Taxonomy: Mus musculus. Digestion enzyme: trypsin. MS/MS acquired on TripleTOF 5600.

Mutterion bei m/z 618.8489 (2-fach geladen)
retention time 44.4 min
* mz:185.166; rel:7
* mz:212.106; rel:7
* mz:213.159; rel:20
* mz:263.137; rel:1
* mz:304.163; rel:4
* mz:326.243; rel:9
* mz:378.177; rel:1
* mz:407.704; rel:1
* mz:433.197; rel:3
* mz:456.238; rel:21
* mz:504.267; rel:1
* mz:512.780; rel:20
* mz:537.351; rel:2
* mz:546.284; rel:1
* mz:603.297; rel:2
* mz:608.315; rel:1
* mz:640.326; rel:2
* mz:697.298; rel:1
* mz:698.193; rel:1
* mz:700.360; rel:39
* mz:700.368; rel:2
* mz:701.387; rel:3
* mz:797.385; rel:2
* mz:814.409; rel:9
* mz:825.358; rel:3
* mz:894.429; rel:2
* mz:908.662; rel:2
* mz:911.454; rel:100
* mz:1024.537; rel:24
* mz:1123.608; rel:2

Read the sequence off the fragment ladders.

The 2+ precursor at m/z 618.8489 corresponds to a neutral mass of 1235.683 Da.

y ladder as read from the C-terminus, with water plus a proton (19.018) as the base:
y2 304.163: +285.145 = tentatively E + R, or V + W, order unknown
y3 433.197: +129.034 = E
y4 546.284: +113.087 = L/I
y6 700.360: +154.076 = tentatively G + P, order unknown
y7 814.409: +114.049 = N
y8 911.454: +97.045 = P
y9 1024.537: +113.083 = L/I
y10 1123.608: +99.071 = V
Difference between MH+ and the last y ion: 113.08 = L/I

Starting from a proton (1.007), the b series reads from the N-terminus:
b2 213.159: +212.152 = tentatively L/I + V, order unknown
b3 326.243: +113.084 = L/I

What the steps support is LVLPN<gap 154.076>LE<gap 285.145>; they leave the rest open. Read L as L or I.

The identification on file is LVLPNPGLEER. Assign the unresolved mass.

- PG: calculated 154.074, observed 154.076
- ER: calculated 285.144, observed 285.145
Peptide mass: 1235.687 Da (calculated).

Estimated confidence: 0.99
Interpreted peaks:
185.166 a2
213.159 b2
304.163 y2
326.243 b3
407.704 y7^2
433.197 y3
504.267 y9-NH3^2
512.780 y9^2
546.284 y4
700.360 y6
797.385 y7-NH3
814.409 y7
894.429 y8-NH3
911.454 y8
1024.537 y9
1123.608 y10